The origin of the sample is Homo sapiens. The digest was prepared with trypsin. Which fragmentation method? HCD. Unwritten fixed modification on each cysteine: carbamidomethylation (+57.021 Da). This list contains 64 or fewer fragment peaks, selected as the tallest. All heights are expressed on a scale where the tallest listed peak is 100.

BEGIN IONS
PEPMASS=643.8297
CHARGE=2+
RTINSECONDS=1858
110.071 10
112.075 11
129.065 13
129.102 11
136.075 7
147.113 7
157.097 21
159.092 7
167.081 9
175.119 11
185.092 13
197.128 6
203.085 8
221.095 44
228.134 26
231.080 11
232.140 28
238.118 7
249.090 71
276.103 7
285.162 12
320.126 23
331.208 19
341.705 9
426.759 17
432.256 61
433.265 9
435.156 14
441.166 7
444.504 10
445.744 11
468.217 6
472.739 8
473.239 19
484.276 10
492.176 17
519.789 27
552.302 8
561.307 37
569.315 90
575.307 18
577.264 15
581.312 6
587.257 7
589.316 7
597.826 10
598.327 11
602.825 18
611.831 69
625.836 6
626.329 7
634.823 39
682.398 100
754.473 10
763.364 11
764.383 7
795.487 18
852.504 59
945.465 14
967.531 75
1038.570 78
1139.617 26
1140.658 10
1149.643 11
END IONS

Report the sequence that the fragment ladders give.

Neutral precursor mass: 1285.645 Da, from m/z 643.8297 at charge 2+.

y ions read from the C-terminal end; the starting point is water plus a proton (19.018):
y1 175.119: +156.101 = R
y2 232.140: +57.021 = G
y3 331.208: +99.068 = V
y4 432.256: +101.048 = T
y5 569.315: +137.059 = H
y6 682.398: +113.083 = L/I
y7 795.487: +113.089 = L/I
y8 852.504: +57.017 = G
y9 967.531: +115.027 = D
y10 1038.570: +71.039 = A
y11 1139.617: +101.047 = T
Subtracting the last y ion from MH+: 147.04 = M(+15.99)

Here is the b series, read from the N-terminus and starting from a proton (1.007):
b2 249.090: +248.083 = possibly M(+15.99) + T
b3 320.126: +71.036 = A
b4 435.156: +115.030 = D
b5 492.176: +57.020 = G

The matched peptide is M[Oxidation]TADGILHTVGR, calculated mass 1285.645 Da. Telling L from I takes more than these masses.

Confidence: very high
Labelled peaks: 175.119 -> y(1), 232.140 -> y(2), 331.208 -> y(3), 432.256 -> y(4), 569.315 -> y(5), 682.398 -> y(6), 341.705 -> y(6)(2+), 795.487 -> y(7), 852.504 -> y(8), 426.759 -> y(8)(2+), 967.531 -> y(9), 1038.570 -> y(10), 519.789 -> y(10)(2+), 1139.617 -> y(11), 249.090 -> b(2), 320.126 -> b(3), 435.156 -> b(4), 492.176 -> b(5), 561.307 -> y(11)-H2O(2+), 185.092 -> b(2)-CH4SO, 231.080 -> b(2)-H2O, 221.095 -> a(2), 611.831 -> prec-CH4SO(2+), 634.823 -> prec-H2O(2+), 129.102 -> int(VG-CO), 157.097 -> int(VG), 110.071 -> Imm-H